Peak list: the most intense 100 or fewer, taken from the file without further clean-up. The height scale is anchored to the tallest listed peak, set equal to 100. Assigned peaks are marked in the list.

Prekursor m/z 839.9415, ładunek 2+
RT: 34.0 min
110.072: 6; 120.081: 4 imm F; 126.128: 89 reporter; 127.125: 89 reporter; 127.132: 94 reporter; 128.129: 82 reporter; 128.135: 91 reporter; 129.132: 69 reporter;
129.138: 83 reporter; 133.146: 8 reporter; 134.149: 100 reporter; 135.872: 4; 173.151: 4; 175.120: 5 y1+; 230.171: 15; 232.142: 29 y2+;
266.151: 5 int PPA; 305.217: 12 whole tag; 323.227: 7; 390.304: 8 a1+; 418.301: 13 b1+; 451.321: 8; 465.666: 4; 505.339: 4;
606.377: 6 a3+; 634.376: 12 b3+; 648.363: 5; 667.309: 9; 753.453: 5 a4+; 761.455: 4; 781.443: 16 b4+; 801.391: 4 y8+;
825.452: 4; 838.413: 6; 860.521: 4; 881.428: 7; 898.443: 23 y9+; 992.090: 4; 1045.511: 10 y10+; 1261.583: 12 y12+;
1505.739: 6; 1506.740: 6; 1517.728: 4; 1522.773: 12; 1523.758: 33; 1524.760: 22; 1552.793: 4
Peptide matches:
1. (+304.21)-LSEFPPASQADGR	secure, 99%
Formula: C67[13C]7H116N18[15N]2O24; Calculated mass: 1677.8647 Da; Intensity explained: 83%; Residues the ladder does not order: S2-E3, P6-D11

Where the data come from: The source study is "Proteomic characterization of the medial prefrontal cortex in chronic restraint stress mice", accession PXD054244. The origin of the sample is Mus musculus. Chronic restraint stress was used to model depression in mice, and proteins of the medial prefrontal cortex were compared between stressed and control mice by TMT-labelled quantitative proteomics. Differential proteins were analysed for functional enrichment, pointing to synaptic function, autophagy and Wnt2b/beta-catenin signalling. The sample: material: medial prefrontal cortex. Digestion protease: trypsin. What were the spectra measured on? Orbitrap Fusion Lumos.